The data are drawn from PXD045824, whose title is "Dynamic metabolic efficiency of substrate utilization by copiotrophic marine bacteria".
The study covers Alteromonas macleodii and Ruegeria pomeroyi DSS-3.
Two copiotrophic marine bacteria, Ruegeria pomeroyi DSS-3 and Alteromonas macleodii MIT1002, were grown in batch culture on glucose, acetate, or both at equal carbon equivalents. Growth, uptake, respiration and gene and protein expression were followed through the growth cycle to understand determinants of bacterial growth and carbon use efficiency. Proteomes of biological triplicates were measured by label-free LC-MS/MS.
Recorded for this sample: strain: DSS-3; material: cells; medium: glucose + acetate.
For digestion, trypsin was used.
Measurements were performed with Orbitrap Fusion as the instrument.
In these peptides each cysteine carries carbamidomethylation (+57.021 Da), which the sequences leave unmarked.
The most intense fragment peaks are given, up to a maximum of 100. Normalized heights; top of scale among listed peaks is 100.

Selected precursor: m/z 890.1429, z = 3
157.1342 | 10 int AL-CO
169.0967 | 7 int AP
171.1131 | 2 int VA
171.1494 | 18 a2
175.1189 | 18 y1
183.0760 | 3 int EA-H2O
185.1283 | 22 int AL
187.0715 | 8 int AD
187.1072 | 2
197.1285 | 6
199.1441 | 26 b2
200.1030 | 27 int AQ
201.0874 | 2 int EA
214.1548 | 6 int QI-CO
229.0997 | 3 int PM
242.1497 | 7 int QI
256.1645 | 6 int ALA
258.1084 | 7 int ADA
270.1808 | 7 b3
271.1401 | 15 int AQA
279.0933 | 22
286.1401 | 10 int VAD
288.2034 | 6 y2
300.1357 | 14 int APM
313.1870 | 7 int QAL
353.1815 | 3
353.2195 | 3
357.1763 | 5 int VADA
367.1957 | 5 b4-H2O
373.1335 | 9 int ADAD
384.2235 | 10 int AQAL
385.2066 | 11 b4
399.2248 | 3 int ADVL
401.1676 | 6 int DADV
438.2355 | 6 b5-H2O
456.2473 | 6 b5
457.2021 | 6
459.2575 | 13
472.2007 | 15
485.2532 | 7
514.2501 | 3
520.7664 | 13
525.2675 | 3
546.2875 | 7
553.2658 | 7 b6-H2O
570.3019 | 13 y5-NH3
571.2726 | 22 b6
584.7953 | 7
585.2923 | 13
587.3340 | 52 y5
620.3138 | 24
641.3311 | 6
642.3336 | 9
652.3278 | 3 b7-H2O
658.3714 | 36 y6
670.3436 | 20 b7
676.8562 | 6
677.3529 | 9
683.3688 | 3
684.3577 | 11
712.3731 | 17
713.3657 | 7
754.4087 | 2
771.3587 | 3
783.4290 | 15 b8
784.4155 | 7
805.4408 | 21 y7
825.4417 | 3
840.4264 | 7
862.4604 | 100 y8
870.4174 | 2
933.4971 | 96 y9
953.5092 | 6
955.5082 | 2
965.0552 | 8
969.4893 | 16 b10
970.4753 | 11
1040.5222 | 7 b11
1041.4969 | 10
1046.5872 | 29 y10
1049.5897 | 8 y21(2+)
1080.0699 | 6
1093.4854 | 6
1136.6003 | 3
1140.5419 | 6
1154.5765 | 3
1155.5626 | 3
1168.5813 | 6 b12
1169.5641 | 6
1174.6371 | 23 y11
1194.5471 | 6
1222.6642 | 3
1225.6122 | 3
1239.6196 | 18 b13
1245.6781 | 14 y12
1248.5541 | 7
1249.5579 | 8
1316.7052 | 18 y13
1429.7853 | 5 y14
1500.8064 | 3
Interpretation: VVADADVLGEAQALAAQIAGFAPMALR [0.99]
Mods: none; Formula: C118H194N32O36S; Explained intensity: 71%; Cleavages seen: 22 of 26; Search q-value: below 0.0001; From protein: Enoyl-CoA hydratase/isomerase family protein (SPO1971, Q5LRZ9); Location: 196-222; Species: Ruegeria pomeroyi; Order not shown by the fragments: G9-E10, P23-A25